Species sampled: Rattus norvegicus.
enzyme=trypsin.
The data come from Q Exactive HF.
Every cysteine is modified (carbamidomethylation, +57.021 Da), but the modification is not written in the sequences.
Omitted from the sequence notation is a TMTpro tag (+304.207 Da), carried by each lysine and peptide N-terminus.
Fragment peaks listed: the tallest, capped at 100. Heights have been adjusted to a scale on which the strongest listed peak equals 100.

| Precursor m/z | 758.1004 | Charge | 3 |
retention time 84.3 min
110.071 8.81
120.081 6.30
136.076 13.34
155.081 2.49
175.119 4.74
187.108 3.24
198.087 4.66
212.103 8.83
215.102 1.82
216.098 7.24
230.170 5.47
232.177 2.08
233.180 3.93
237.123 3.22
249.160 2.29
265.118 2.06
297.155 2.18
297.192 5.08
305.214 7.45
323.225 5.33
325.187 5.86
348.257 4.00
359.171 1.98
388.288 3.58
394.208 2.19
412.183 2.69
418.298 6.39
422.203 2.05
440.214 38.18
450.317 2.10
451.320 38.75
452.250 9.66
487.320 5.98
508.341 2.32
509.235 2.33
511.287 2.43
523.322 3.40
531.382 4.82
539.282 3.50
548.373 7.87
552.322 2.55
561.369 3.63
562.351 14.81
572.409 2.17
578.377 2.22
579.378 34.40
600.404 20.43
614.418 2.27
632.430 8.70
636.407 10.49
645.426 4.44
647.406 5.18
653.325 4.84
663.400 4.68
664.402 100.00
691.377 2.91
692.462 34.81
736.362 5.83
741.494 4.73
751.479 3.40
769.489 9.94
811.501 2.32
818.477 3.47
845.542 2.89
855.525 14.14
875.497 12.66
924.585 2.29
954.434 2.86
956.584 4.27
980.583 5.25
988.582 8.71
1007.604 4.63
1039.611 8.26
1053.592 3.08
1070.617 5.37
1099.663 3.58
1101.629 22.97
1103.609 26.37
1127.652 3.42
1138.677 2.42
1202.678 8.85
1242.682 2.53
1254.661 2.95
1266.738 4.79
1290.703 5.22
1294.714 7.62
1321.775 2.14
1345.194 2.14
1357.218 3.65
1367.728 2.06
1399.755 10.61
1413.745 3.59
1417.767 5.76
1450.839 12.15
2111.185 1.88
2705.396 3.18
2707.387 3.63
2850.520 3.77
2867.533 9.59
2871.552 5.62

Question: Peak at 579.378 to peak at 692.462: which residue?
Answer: With a residue mass of 113.084, leucine or isoleucine (L/I) matches the gap of 113.084.

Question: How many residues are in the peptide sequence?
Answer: 15 amino acid residues.

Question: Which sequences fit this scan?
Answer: M(ox)VIPGGIDVNTYLQK - very high

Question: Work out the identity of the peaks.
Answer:
136.076,Y immonium
155.081,internal-PG
187.108,internal-DV-CO
198.087,internal-NT-H2O
212.103,internal-PGG
215.102,internal-DV
216.098,internal-NT
237.123,internal-TY-CO
265.118,internal-TY
305.214,whole tag
325.187,internal-IPGG
440.214,internal-PGGID
451.320,y1
452.250,b1
487.320,b2-CH4SO
523.322,a2
539.282,internal-PGGIDV
561.369,y2-H2O
562.351,y2-NH3
579.378,y2
600.404,b3-CH4SO
636.407,a3
664.402,b3
692.462,y3
811.501,b6-CH4SO
818.477,b5
855.525,y4
875.497,b6
924.585,b7-CH4SO
988.582,b7
1039.611,b8-CH4SO
1053.592,y6-NH3
1070.617,y6
1103.609,b8
1138.677,b9-CH4SO
1202.678,b9
1399.755,b11-H2O
1417.767,b11

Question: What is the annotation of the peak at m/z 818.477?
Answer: At m/z 818.477 the ion is b5, which denotes the first 5 residues (MVIPG), charge 1+.

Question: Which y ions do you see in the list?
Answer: y1, y2, y3, y4 and y6.

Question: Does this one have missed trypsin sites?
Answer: There are none.